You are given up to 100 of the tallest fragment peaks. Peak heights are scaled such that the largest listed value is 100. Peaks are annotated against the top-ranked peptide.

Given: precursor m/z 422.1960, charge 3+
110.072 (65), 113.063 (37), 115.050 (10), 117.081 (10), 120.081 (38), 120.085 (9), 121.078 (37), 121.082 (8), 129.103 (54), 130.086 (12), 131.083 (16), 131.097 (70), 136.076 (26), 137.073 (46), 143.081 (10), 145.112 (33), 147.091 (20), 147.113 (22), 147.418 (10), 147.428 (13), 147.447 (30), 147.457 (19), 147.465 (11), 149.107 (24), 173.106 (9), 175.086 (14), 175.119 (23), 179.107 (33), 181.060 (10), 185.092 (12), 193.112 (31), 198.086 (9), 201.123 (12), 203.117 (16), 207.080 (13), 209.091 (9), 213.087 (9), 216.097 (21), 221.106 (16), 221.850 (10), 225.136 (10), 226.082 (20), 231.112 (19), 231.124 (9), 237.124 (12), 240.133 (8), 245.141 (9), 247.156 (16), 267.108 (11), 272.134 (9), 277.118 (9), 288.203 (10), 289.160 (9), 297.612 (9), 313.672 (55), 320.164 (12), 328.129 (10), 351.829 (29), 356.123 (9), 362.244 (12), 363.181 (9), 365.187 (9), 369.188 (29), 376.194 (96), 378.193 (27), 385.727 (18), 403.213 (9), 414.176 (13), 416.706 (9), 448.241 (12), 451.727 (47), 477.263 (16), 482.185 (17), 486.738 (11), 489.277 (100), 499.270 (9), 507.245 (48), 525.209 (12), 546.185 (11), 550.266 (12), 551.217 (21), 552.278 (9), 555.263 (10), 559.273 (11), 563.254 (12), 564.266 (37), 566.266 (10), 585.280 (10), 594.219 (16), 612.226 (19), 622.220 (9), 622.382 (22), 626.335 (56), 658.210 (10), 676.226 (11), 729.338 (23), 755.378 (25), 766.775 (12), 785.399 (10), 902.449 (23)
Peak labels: 175.119 = y_1, 289.160 = y_2, 376.194 = y_3, 489.277 = y_4, 245.141 = y_4++, 626.335 = y_5, 313.672 = y_5++, 755.378 = y_6, 378.193 = y_6++, 902.449 = y_7, 451.727 = y_7++, 559.273 = y_9++, 272.134 = y_2-NH3, 369.188 = y_6-H2O++, 507.245 = y_8-NH3++, 550.266 = y_9-H2O++, 622.220 = b_5-NH3, 207.080 = a_2, 414.176 = int FEH, 110.072 = immonium H, 120.081 = immonium F, 121.082 = immonium F M+1
Sequence: M(ox)SQFEHLSNR - 0.99
PTMs: oxidation on M1
Chemical formula: C52H81N17O18S
Explained intensity: 36%
Bond coverage: 8 of 9
Measured neutral mass: 1263.566 Da
Order not shown by the fragments: S2-Q3

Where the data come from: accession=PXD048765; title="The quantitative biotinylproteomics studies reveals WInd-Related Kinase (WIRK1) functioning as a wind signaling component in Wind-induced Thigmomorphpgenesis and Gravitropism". Origin (species): Arabidopsis thaliana. Aerial tissue urea extraction, streptavidin enrichment of biotinylproteins, SDS-PAGE in-gel trypsin digestion, streptavidin enrichment of biotinylpeptides, C18 nanoLC, Orbitrap Fusion Lumos, HCD, data-dependent acquisition. Sample details: material: aerial parts; treatment: wind 4 m/s for 5 min; genotype: MKK1-TurboID transgenic. Data were collected on Orbitrap Fusion Lumos.